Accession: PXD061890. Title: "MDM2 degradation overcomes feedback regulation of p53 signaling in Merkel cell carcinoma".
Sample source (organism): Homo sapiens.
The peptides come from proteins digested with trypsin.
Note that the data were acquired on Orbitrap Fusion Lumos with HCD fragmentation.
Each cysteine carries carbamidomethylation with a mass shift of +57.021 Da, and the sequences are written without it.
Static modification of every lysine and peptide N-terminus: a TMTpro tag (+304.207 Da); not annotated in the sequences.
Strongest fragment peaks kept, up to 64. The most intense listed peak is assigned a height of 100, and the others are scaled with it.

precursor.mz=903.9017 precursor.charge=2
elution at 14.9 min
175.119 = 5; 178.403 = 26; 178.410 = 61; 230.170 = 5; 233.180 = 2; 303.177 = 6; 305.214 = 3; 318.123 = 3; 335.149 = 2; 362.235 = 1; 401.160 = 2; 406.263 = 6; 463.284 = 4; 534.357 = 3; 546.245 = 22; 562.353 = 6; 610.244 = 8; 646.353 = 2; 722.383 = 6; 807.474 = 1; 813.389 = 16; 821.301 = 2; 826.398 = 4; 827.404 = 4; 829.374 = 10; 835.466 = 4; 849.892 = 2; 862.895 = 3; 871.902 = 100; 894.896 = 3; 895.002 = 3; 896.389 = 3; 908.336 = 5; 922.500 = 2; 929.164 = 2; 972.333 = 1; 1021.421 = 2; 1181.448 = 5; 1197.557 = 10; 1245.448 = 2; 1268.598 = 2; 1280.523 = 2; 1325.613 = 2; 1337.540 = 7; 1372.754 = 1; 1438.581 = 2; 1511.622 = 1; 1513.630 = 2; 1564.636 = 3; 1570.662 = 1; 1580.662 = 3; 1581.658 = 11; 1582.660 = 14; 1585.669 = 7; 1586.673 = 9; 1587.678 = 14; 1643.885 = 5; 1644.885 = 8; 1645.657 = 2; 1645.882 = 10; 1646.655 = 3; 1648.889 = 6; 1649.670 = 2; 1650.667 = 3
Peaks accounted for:
mz,ion
175.119,y1 +R
335.149,y2 +C
610.244,y5 +AGM(ox)
972.333,y8 +SCD
1245.448,y10 +CI
406.263,b1 +T
463.284,b2 +G
562.353,b3 +V
722.383,b4 +C
835.466,b5 +I
922.500,b6 +S
1197.557,b8 +CD
1268.598,b9 +A
1325.613,b10 +G
318.123,y2-NH3
546.245,y5-CH4SO
821.301,y7-CH4SO
908.336,y8-CH4SO
1021.421,y9-CH4SO
1181.448,y10-CH4SO
1280.523,y11-CH4SO
1337.540,y12-CH4SO
534.357,a3
807.474,a5
871.902,precursor-CH4SO²⁺
894.896,precursor-H2O²⁺
305.214,whole tag
Possible peptides:
- TGVCISCDAGM(ox)CR, probability 90%
Share of listed intensity explained: 46% | Bonds covered: 11 of 12 | Protein match: PHD finger protein 14 (PHF14, O94880) | Location: 452-464 | Protein's organism: Homo sapiens | Order not shown by the fragments: C7-D8